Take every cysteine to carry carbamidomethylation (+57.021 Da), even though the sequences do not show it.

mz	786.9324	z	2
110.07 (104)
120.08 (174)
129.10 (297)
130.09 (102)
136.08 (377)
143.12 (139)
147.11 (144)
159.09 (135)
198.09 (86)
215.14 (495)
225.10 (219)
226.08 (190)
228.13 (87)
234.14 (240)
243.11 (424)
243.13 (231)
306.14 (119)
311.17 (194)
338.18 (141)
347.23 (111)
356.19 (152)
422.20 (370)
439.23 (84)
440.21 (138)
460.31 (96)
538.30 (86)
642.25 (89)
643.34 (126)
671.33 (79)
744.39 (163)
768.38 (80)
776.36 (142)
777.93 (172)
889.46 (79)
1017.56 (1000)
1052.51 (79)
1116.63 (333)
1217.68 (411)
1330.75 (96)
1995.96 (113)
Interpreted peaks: y9 = 1017.56; internal IT = 215.14; b2 = 243.11; y11 = 1217.68; y10 = 1116.63; y1-H2O = 129.10; y2 = 234.14; b2-H2O = 225.10; b2-NH3 = 226.08; prec-H2O(2+) = 777.93; b3 = 356.19; y1 = 147.11; b3-H2O = 338.18; b4-NH3 = 440.21; b6 = 643.34; y3 = 347.23; y1-NH3 = 130.09; y12 = 1330.75; y4 = 460.31; internal NI = 228.13; b5-H2O = 538.30; b4-H2O = 439.23
Rank 1: QNITVSENNLLISK (confidence 99%)
Theoretical neutral mass: 1571.8519 Da
Explained intensity: 65%
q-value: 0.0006
Measured neutral mass: 1571.850 Da
Stretches of unproven order: Q1-N2, E7-L10

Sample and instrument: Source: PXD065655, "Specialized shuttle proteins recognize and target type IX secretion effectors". Sampled organism(s): Flavobacterium johnsoniae. Experimental condition: strain: CJ1827 (streptomycin-resistant derivative of ATCC 17061); material: cell lysate; medium: Casitone Yeast Extract (CYE); extract: anti-GFP co-immunoprecipitation after DSSO cross-linking. Digestion of the proteins employed trypsin. Tandem mass spectra were obtained on Q Exactive Plus. These are deconvoluted peaks, so an ion of higher charge, the precursor included, can appear at its 1+ m/z.